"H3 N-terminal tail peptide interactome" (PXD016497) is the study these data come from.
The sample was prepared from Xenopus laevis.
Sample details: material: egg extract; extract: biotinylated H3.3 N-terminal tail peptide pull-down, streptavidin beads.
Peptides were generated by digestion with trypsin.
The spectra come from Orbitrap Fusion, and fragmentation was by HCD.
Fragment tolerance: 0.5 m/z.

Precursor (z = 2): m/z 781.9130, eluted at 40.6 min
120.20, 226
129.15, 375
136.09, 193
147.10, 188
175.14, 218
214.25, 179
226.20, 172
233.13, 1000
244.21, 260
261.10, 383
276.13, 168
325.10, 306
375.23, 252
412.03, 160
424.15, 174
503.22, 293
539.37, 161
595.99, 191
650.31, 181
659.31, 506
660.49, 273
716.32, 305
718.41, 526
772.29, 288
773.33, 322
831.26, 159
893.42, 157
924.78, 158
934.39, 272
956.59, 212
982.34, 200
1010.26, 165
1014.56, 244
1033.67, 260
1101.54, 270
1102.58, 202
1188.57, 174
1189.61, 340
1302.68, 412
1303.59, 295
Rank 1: FINSSNQLGVQVEK
Match confidence: 99%
PTMs: none | Elemental formula: C68H111N19O23 | Share of listed intensity explained: 49% | Backbone bonds with an ion: 8 of 13 | Neutral mass: 1561.811 Da | Residues whose order the peaks leave open: F1-I2, N3-S4, N6-Q7, G9-V10, Q11-V12
Annotation:
y(1)-H2O 129.15
y(1) 147.10
a(2) 233.13
b(2) 261.10
y(2) 276.13
y(3) or b(3) 375.23
y(4) 503.22
y(6) 659.31
y(6)+i 660.49
y(7) 772.29
y(9) 1014.56
y(10) 1101.54
y(10)+i 1102.58
y(11) or b(11) 1188.57
y(12) 1302.68
y(12)+i 1303.59